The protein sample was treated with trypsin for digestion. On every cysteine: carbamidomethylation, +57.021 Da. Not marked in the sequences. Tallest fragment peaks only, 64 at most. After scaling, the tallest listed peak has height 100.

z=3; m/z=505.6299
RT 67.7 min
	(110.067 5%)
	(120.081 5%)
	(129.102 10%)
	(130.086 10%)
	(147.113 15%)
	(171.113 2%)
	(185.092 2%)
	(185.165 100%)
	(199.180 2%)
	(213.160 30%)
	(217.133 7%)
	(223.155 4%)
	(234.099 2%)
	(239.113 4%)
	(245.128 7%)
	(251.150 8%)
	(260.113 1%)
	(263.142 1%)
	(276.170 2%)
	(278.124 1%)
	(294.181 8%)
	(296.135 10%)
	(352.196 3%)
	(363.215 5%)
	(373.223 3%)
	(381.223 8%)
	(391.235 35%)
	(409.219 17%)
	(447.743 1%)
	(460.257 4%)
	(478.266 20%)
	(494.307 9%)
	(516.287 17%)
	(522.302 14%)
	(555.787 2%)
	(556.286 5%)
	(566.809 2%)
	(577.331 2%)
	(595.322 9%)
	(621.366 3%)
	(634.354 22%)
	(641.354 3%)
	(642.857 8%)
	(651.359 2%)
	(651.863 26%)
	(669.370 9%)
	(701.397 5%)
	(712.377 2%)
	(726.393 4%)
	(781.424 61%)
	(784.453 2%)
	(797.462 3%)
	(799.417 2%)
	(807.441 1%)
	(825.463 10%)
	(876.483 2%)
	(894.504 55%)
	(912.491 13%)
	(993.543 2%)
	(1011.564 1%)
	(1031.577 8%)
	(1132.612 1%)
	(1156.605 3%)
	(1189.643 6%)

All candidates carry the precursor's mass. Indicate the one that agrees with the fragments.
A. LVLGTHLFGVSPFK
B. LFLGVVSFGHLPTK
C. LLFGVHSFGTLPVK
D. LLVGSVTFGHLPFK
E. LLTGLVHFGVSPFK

Choice A, LVLGTHLFGVSPFK. b and y ions matched to peaks: 18 for A, 3 for B, 2 for C, 9 for D and 8 for E.

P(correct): 99%
Peak annotations:
  120.081 imm. F
  129.102 y1-18
  130.086 y1-17
  147.113 y1
  171.113 int LG
  185.092 int SP
  185.165 a2
  213.160 b2
  217.133 int PF-28
  223.155 int HL-28
  239.113 int TH
  245.128 int PF
  251.150 int HL
  276.170 y2-18
  278.124 int GTH-18
  294.181 y2
  296.135 int GTH
  352.196 int THL
  373.223 y3-18
  391.235 y3
  409.219 int LGTH
  460.257 y4-18
  478.266 y4
  516.287 y9^2
  566.809 y10^2
  577.331 y5
  595.322 y11^2
  621.366 b6
  634.354 y6
  642.857 y12-18^2
  651.863 y12^2
  701.397 y13^2
  781.424 y7
  894.504 y8
  1031.577 y9
  1132.612 y10
  1189.643 y11